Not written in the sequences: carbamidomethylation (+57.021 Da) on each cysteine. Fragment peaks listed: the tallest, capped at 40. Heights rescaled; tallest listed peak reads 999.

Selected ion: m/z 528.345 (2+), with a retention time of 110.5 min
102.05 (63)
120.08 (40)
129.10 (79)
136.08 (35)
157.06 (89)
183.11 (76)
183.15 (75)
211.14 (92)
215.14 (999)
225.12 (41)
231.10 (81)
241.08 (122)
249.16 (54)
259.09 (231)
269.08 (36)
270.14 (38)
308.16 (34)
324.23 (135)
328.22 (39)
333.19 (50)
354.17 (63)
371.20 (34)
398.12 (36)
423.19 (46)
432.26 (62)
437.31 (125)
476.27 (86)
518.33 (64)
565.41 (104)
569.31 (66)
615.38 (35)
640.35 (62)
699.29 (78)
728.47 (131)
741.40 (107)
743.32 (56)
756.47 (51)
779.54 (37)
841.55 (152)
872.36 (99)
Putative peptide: LYKPLILPV
Probability: 98%
Could also be: none close
Modified residues: none
Molecular formula: C54H90N10O11
Theoretical neutral mass: 1054.6791 Da
Share of listed intensity explained: 45%
Cleavages seen: 4 of 8
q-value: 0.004
Taxon: Homo sapiens
Observed mass: 1054.675 Da
Residues whose order the peaks leave open: L1-Y2, K3-L5, P8-V9
Peaks accounted for:
imm(Y) 136.08
y2 215.14
a2 249.16
int PLI 324.23
y3 328.22
int PLIL 437.31
b5 615.38
b6 728.47
y7 779.54
b7 841.55

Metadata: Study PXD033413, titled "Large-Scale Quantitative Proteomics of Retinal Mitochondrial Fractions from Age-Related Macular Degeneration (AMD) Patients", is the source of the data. The sample under study is from Homo sapiens. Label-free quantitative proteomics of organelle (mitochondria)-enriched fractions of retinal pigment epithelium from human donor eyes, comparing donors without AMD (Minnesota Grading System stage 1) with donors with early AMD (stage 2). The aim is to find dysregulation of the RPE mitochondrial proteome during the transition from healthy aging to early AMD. Sample conditions: material: retinal pigment epithelium, organelle-enriched fraction; clinical group: early AMD (Minnesota Grading System stage 2). Proteolytic enzyme: trypsin. Acquisition instrument: Orbitrap Fusion Lumos.